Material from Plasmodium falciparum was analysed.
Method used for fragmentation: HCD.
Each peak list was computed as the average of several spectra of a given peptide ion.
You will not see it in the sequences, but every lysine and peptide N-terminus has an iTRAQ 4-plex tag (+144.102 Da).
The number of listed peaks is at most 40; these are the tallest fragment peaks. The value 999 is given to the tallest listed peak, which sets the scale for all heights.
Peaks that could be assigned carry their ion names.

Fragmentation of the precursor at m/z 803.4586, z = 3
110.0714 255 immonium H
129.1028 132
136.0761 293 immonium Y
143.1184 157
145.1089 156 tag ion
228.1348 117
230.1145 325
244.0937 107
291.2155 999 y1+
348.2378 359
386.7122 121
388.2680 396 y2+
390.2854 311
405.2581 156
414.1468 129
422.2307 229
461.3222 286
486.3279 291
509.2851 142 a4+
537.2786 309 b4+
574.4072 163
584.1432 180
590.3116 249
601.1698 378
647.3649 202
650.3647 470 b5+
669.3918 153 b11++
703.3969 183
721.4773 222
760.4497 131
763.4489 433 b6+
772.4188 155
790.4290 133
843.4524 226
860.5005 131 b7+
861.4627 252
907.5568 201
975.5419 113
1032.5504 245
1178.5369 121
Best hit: TAGYLLPIINHMLINDPPK, probability 0.90
Mods: only the fixed ones
Formula: C106[13C]6H182N26[15N]2O28S
Order not fixed by the main ion series: T1-Y4, I8-H11, M12-P17